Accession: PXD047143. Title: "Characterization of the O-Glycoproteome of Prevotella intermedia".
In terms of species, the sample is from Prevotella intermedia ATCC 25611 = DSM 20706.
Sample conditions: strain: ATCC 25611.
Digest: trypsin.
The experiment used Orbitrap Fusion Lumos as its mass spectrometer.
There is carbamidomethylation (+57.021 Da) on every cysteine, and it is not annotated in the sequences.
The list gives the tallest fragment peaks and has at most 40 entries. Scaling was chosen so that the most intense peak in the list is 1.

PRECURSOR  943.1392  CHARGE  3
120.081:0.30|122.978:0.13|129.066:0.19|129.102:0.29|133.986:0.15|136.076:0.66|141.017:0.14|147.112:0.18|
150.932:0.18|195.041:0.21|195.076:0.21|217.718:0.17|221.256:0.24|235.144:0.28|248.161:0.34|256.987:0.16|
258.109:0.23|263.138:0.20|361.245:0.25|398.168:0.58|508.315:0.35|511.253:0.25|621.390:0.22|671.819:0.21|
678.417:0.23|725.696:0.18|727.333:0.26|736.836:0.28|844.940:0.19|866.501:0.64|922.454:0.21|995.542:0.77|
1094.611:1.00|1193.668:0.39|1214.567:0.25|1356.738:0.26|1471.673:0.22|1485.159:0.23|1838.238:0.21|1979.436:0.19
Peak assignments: {"y1": 147.112, "y2": 248.161, "y3": 361.245, "y4": 508.315, "y5": 621.390, "y6": 678.417, "y8": 866.501, "y9": 995.542, "y10": 1094.611, "y11": 1193.668, "y12": 1356.738, "b4": 398.168, "b5": 511.253, "b10": 1214.567, "b12^2+": 671.819, "b13": 1471.673, "y1-H2O": 129.102, "b2-NH3": 195.076, "b13-H2O^2+": 727.333, "int(GA)": 129.066, "int(YV-CO)": 235.144, "int(GAE)": 258.109, "int(YV)": 263.138, "imm. F": 120.081, "imm. Y": 136.076}
Proposed sequence: NPADLKW[Dioxidation]DEIGAEYVVESTGLFLTK, 0.75
Observed mass: 2826.396 Da